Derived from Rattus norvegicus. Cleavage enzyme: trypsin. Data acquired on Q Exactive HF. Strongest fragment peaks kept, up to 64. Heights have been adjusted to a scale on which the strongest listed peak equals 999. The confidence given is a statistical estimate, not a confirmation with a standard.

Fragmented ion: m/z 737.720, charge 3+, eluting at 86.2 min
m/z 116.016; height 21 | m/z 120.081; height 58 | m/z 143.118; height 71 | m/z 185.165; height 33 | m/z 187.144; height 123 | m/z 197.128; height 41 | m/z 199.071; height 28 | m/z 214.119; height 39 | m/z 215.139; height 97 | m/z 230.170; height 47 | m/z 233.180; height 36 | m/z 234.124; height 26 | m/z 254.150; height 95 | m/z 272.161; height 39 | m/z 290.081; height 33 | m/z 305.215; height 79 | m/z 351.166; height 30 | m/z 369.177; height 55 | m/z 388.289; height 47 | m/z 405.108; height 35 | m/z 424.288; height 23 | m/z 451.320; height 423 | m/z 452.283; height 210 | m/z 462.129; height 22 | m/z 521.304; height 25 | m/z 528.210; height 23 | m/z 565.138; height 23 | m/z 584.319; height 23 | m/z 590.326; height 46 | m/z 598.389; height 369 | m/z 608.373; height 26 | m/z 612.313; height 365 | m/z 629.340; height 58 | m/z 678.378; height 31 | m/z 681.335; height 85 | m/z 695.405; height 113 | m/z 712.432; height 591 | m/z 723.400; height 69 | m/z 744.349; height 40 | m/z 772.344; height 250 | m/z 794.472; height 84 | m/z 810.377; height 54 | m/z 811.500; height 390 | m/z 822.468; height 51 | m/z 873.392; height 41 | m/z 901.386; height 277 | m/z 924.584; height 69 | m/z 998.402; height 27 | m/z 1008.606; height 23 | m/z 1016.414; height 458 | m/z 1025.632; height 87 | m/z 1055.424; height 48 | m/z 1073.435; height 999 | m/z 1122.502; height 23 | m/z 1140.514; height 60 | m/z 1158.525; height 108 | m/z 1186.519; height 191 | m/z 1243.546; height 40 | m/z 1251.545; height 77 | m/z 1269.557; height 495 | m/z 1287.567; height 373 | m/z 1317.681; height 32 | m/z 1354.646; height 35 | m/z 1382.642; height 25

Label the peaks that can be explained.
451.320  y1
598.389  y2
712.432  y3
811.500  y4
924.584  y5
1025.632  y6
452.283  b1
612.313  b2
772.344  b3
901.386  b4
1016.414  b5
1073.435  b6
1186.519  b7
1287.567  b8
695.405  y3-NH3
794.472  y4-NH3
1008.606  y6-NH3
998.402  b5-H2O
1055.424  b6-H2O
1269.557  b8-H2O
1382.642  b9-H2O
424.288  a1
584.319  a2
744.349  a3
873.392  a4
1158.525  a7
187.144  internal-IT-CO
197.128  internal-IT-H2O
214.119  internal-VN
215.139  internal-IT
254.150  internal-GIT-H2O
272.161  internal-GIT
290.081  internal-C[+57.0215]E
405.108  internal-C[+57.0215]ED
462.129  internal-C[+57.0215]EDG
565.138  internal-C[+57.0215]C[+57.0215]ED
120.081  immonium F
305.215  whole tag

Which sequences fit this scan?
[+304.2071]-FC[+57.0215]C[+57.0215]EDGITIVNFK[+304.2071], probability 0.99